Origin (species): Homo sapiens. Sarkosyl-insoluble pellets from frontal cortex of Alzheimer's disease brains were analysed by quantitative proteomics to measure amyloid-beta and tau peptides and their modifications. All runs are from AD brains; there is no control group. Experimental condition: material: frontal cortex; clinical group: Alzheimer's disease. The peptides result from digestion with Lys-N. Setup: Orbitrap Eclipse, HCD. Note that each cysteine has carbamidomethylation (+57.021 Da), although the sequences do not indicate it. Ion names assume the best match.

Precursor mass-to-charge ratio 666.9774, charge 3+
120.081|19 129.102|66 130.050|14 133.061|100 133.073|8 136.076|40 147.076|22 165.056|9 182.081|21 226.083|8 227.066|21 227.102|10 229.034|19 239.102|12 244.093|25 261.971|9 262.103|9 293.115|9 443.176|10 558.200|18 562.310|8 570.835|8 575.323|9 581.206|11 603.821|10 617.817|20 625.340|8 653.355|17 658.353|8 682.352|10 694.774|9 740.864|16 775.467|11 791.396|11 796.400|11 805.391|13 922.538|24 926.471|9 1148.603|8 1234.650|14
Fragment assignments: 133.061 = y1 | 136.076 = immonium Y | 244.093 = y2-H2O | 922.538 = b7 | 120.081 = immonium F | 558.200 = internal PETDD | 775.467 = b6 | 443.176 = internal PETD | 262.103 = y2 | 625.340 = b10^2
Best match: KIKIYEFPETDDEEEN (good, 90%)
Formula: C88H131N19O34 | Intensity explained: 39% | Source protein: Septin-7 (SEPTIN7, Q16181) | Neutral mass: 1997.910 Da